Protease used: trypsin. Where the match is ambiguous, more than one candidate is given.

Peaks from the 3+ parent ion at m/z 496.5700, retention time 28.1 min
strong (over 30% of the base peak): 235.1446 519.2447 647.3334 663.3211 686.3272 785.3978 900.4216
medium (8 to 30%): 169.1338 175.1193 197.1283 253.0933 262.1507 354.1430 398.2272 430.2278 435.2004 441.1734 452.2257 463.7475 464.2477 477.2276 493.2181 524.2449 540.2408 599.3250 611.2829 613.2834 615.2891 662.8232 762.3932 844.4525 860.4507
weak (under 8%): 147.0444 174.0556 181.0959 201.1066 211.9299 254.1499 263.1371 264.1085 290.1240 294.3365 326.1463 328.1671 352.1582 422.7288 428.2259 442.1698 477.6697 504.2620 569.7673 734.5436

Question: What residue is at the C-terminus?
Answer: It is arginine (R).

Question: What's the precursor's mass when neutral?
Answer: 1486.688 Da. Working: subtract the proton mass 1.00728 from the m/z, then multiply by 3.

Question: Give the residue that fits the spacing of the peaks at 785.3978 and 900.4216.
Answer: The match is aspartate (D): gap 115.0238, residue mass 115.0269.

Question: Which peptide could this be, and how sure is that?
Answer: YVSTHDVAYW(+3.99)SR
Est. probability: 90%

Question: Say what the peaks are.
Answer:
175.1193	y1
262.1507	y2
452.2257	y3
615.2891	y4
686.3272	y5
785.3978	y6
900.4216	y7
519.2447	y8(2+)
569.7673	y9(2+)
613.2834	y10(2+)
662.8232	y11(2+)
263.1371	b2
352.1582	b6(2+)
435.2004	y3-NH3
235.1446	a2
253.0933	int. HD
326.1463	int. STH
354.1430	int. YW(+3.99)
441.1734	int. STHD

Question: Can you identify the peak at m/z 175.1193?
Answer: The identity of the m/z 175.1193 peak is y1: the last residue (R), charge 1+.

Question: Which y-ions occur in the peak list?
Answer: y1, y2, y3, y4, y5, y6, y7, y8, y9, y10 and y11.

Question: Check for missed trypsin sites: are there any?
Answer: None were missed.

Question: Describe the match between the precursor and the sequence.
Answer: The expected m/z is 496.5686, making the error +2.7 ppm.